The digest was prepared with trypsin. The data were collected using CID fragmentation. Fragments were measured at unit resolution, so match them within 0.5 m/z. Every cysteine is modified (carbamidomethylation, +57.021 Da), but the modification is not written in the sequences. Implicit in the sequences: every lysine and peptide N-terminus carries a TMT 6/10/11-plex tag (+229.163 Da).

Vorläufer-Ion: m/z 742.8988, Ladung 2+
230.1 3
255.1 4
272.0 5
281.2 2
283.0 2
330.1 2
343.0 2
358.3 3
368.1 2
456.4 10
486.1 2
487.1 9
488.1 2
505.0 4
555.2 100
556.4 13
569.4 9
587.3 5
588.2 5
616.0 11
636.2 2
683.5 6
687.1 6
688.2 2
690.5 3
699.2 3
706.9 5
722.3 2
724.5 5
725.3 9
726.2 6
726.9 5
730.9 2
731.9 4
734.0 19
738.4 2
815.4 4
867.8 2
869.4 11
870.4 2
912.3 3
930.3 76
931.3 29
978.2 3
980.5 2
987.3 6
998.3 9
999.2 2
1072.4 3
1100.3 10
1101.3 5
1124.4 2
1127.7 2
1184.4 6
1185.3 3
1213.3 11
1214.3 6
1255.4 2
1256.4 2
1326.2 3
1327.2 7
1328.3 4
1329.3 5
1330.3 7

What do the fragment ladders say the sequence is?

The 2+ precursor at m/z 742.8988 corresponds to a neutral mass of 1483.783 Da.

With water plus a proton (19.018) as the starting point, the y ladder from the C-terminus reads:
y2 272.0: +253.0 = tentatively P + R, order unknown
y 555.2: +283.2 = tentatively P + W, order unknown
y 869.4: +314.2 = tentatively Q + W, order unknown
y 998.3: +128.9 = E
y 1184.4: +186.1 = tentatively W, or A + D, or E + G, or S + V, order unknown
Subtracting the last y ion from MH+: 300.4 = A with the terminal +229.16

From the N-terminus, the b series, with one proton (1.007) as its origin:
b 487.1: +486.1 = tentatively A + W, or C(+57.02) + P, or E + Q, or R + T, after taking off the terminal +229.16, order unknown
b 616.0: +128.9 = E
b 687.1: +71.1 = A
b 815.4: +128.3 = Q
b 930.3: +114.9 = D
b 987.3: +57.0 = G
b 1100.3: +113.0 = L/I
b 1213.3: +113.0 = L/I
Subtracting water and the last b ion from MH+: 253.5 = tentatively P + R, order unknown

Together the steps give A<gap 186.1>EAQDGLL<gap 253.0>, with each open stretch written as its mass. L = Leu or Ile.

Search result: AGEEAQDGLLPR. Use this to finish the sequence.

186.1 = GE (calculated 186.064)
253.0 = PR (calculated 253.154)
Whole peptide: calculated 1483.783 Da, measured 1483.783.

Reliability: 0.99
Assignments: y5 = 555.2, b7 = 930.3, b7 13C = 931.3, p-H2O(2+) = 734.0, y5 13C = 556.4, b10 = 1213.3, b4 = 616.0, y8 = 869.4, b9 = 1100.3, y9 = 998.3, b3 = 487.1, b8 = 987.3, b5 = 687.1, b10 13C = 1214.3, y11 = 1184.4, y2 = 272.0, b9 13C = 1101.3, y2-NH3 = 255.1, b6 = 815.4, y11 13C = 1185.3, b7-H2O = 912.3, a9 = 1072.4, y9 13C = 999.2, b3 13C = 488.1, b5 13C = 688.2, y3-NH3 = 368.1, y8 13C = 870.4, y9-H2O = 980.5, a2 = 330.1